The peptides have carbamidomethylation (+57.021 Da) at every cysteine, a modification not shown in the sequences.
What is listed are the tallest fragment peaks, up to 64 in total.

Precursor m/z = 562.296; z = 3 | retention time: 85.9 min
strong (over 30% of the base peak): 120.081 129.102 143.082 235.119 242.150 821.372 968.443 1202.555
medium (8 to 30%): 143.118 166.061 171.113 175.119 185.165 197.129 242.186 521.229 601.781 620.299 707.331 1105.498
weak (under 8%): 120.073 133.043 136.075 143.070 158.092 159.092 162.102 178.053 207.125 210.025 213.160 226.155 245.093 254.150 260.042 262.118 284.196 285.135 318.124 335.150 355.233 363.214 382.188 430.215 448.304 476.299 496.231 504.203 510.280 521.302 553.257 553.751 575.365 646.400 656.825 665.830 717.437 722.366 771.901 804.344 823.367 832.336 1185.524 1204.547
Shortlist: {"AAVLKPHFNSVWCR": 0.99}
PTMs: only the fixed ones
Calculated mass: 1683.8668 Da
Taxon: Leishmania tarentolae
Order not shown by the fragments: none
Fragment ions: y1 at 175.119 | y2 at 335.150 | y3 at 521.229 | y4 at 620.299 | y5 at 707.331 | y6 at 821.372 | y7 at 968.443 | y8 at 1105.498 | y8 2+ at 553.257 | y9 at 1202.555 | y9 2+ at 601.781 | y10 2+ at 665.830 | y11 2+ at 722.366 | y12 2+ at 771.901 | b2 at 143.082 | b3 at 242.150 | b4 at 355.233 | b7 at 717.437 | y1-NH3 at 158.092 | y2-NH3 at 318.124 | y3-NH3 at 504.203 | y6-NH3 at 804.344 | y9-NH3 at 1185.524 | y10-H2O 2+ at 656.825 | int. AV-CO at 143.118 | int. AV at 171.113 | int. VL-CO at 185.165 | int. PH-CO at 207.125 | int. VL at 213.160 | int. KP at 226.155 | int. PH at 235.119 | int. LK at 242.186 | int. FN at 262.118 | int. AVL at 284.196 | int. HF at 285.135 | int. KPH at 363.214 | int. PHF at 382.188 | int. LKPH at 476.299 | int. PHFN at 496.231 | int. KPHF at 510.280 | imm(F) at 120.081 | imm(C(cam)) at 133.043 | imm(W) at 159.092

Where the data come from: The study's record names Leishmania tarentolae and Trypanosoma cruzi cruzi. Protease for the digest: trypsin. Instrument = Q Exactive.